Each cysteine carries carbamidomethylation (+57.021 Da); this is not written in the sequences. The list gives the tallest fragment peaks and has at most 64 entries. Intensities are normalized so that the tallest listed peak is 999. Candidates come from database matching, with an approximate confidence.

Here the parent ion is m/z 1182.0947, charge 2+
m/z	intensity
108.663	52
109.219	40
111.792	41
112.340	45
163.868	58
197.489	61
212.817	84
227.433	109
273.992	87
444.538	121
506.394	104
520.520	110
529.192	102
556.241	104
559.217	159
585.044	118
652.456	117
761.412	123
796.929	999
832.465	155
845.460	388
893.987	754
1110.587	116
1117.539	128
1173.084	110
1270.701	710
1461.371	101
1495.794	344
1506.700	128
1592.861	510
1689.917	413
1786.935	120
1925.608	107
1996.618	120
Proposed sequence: MTAESGPPPPQPEVLATVKEER (prob. 90%)
PTMs: none
Matched intensity: 66%
Cleavages seen: 6 of 21
Matched peaks:
mz,ion
559.217,b6-H2O
761.412,y6
796.929,y14(2+)
845.460,y15(2+)
893.987,y16(2+)
1173.084,p-H2O(2+)
1270.701,y11
1495.794,y13
1592.861,y14
1689.917,y15

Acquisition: Conditions of this sample: run type: standard. Fragmented using HCD. No biological sample was used; the peptides were synthesised.